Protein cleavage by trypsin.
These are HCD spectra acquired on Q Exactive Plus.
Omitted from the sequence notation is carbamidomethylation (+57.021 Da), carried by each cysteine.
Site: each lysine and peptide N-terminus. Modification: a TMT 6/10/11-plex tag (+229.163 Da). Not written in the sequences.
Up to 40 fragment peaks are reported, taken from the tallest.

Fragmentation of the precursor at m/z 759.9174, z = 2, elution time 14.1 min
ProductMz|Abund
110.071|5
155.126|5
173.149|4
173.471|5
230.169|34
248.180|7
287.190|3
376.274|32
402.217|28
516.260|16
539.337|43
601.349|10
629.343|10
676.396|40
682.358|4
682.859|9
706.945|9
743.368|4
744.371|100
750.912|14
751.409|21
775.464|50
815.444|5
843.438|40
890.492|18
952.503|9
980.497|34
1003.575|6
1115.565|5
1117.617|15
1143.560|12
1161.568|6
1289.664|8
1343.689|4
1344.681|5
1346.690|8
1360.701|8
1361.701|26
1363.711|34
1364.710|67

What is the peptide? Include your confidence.
GDNIDVHYK
Assignment confidence: 0.99
Alternatives: none in contention

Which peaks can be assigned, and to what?
744.371 (b5) | 775.464 (y4) | 539.337 (y2) | 843.438 (b6) | 676.396 (y3) | 980.497 (b7) | 230.169 (tag ion) | 376.274 (y1) | 402.217 (b2) | 751.409 (p-NH3^2) | 890.492 (y5) | 516.260 (b3) | 1117.617 (y7) | 750.912 (p-H2O^2) | 1143.560 (b8) | 629.343 (b4) | 601.349 (a4) | 952.503 (a7) | 1003.575 (y6) | 110.071 (immonium H) | 815.444 (a6) | 1115.565 (a8) | 287.190 (b1)

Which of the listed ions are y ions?
y1, y2, y3, y4, y5, y6 and y7.

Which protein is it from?
peptidylprolyl isomerase (CTHT_0068320, G0SH14, Chaetomium thermophilum), residues 26 to 34.

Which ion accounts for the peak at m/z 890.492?
The signal at m/z 890.492 is annotated y5: the last 5 residues (DVHYK), charge 1+.